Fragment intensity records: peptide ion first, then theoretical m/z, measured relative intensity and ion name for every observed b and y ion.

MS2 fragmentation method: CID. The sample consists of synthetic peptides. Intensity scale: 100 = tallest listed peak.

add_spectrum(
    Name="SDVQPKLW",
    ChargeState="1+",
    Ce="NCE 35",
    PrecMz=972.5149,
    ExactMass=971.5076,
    peakList=[(302.135, 2, "b_3"), (318.181, 3, "y_2"), (430.193, 4, "b_4"), (446.276, 3, "y_3"), (527.246, 2, "b_5"), (543.329, 98, "y_4"), (655.341, 10, "b_6"), (671.388, 4, "y_5"), (768.425, 100, "b_7"), (770.456, 37, "y_6")]
)

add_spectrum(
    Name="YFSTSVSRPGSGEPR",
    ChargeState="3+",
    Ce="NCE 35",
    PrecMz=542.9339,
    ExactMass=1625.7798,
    peakList=[(272.172, 4, "y_2"), (311.139, 12, "b_2"), (398.171, 2, "b_3"), (428.225, 15, "y_8(2+)"), (464.730, 3, "b_8(2+)"), (471.741, 8, "y_9(2+)"), (521.275, 10, "y_10(2+)"), (564.791, 13, "y_11(2+)"), (615.315, 11, "y_12(2+)"), (658.831, 100, "y_13(2+)"), (678.315, 3, "b_13(2+)"), (699.342, 4, "y_7"), (732.365, 5, "y_14(2+)")]
)

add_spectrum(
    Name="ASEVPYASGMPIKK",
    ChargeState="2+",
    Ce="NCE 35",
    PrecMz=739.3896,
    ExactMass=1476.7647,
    peakList=[(275.208, 1, "y_2"), (288.119, 9, "b_3"), (387.187, 8, "b_4"), (388.292, 2, "y_3"), (485.345, 10, "y_4"), (546.299, 33, "y_10(2+)"), (595.834, 17, "y_11(2+)"), (616.385, 1, "y_5"), (647.304, 2, "b_6"), (660.355, 5, "y_12(2+)"), (666.337, 2, "b_13(2+)"), (673.407, 6, "y_6"), (703.871, 4, "y_13(2+)"), (718.341, 5, "b_7"), (760.439, 10, "y_7"), (805.373, 2, "b_8"), (831.476, 9, "y_8"), (993.435, 6, "b_10"), (994.539, 7, "y_9"), (1091.592, 100, "y_10"), (1190.660, 2, "y_11"), (1203.571, 2, "b_12"), (1331.666, 2, "b_13")]
)

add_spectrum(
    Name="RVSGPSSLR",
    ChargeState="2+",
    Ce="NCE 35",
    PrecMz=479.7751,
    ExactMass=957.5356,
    peakList=[(175.119, 85, "y_1"), (256.177, 5, "b_2"), (288.203, 10, "y_2"), (343.209, 10, "b_3"), (375.235, 10, "y_3"), (400.230, 25, "b_4"), (401.725, 5, "y_8(2+)"), (462.267, 65, "y_4"), (559.320, 15, "y_5"), (584.315, 30, "b_6"), (616.341, 20, "y_6"), (671.347, 75, "b_7"), (703.373, 75, "y_7"), (784.431, 100, "b_8"), (802.442, 85, "y_8")]
)

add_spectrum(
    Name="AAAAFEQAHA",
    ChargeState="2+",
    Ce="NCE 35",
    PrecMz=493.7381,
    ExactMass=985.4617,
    peakList=[(143.081, 4, "b_2"), (214.119, 24, "b_3"), (227.114, 10, "y_2"), (285.156, 24, "b_4"), (298.151, 9, "y_3"), (351.664, 10, "y_6(2+)"), (387.182, 8, "y_7(2+)"), (422.701, 46, "y_8(2+)"), (426.210, 23, "y_4"), (432.224, 27, "b_5"), (449.214, 46, "b_9(2+)"), (458.220, 65, "y_9(2+)"), (555.252, 44, "y_5"), (561.267, 16, "b_6"), (689.325, 6, "b_7"), (702.321, 100, "y_6"), (760.362, 8, "b_8"), (773.358, 34, "y_7"), (844.395, 33, "y_8")]
)

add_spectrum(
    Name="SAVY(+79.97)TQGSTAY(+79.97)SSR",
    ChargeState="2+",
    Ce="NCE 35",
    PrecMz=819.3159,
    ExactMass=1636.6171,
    peakList=[(258.145, 3, "b_3"), (349.183, 39, "y_3"), (426.168, 4, "y_7(2+)"), (501.174, 44, "b_4"), (518.708, 6, "y_9(2+)"), (592.213, 55, "y_4"), (602.222, 13, "b_5"), (663.250, 52, "y_5"), (690.747, 36, "y_11(2+)"), (730.281, 45, "b_6"), (740.281, 74, "y_12(2+)"), (764.297, 46, "y_6"), (775.800, 24, "y_13(2+)"), (787.302, 72, "b_7"), (851.329, 35, "y_7"), (874.334, 10, "b_8"), (908.351, 100, "y_8"), (975.382, 6, "b_9"), (1036.410, 6, "y_9"), (1046.419, 12, "b_10"), (1137.457, 70, "y_10"), (1289.449, 34, "b_11"), (1376.481, 2, "b_12"), (1380.487, 26, "y_11"), (1463.513, 6, "b_13")]
)